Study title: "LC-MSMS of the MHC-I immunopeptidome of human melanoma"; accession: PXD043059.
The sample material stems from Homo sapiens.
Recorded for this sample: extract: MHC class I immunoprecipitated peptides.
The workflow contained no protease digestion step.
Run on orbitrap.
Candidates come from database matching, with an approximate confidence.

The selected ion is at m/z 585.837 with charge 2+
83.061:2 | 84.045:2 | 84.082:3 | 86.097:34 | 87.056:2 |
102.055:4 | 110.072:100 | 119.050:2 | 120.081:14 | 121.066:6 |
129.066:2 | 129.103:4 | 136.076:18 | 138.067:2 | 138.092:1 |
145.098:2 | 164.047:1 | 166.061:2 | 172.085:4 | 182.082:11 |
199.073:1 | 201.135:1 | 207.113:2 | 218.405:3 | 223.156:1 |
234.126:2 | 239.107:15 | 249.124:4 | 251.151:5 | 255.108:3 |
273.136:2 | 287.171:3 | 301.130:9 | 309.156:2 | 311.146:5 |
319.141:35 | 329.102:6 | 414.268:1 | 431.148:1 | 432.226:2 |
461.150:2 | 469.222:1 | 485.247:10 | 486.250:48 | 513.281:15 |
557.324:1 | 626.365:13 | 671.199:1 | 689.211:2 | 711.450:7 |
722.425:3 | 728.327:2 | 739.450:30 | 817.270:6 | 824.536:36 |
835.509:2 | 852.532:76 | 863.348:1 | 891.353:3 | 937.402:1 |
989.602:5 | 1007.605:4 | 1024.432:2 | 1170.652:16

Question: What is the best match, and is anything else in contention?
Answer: RLQDLLLHY, 99%

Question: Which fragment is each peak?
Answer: y1+ = 182.082, y2+ = 319.141, y3+ = 432.226, b4+ = 513.281, b5+ = 626.365, b6+ = 739.450, b7+ = 852.532, b8+ = 989.602, y2-H2O+ = 301.130, b6-NH3+ = 722.425, b7-NH3+ = 835.509, a6+ = 711.450, a7+ = 824.536, internal LH-CO = 223.156, internal LH = 251.151, immonium Q-NH3 = 84.045, immonium L/I = 86.097, immonium H = 110.072, immonium Y = 136.076

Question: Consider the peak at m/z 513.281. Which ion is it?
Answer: The identity of the m/z 513.281 peak is b4+: the first 4 residues (RLQD), charge 1+.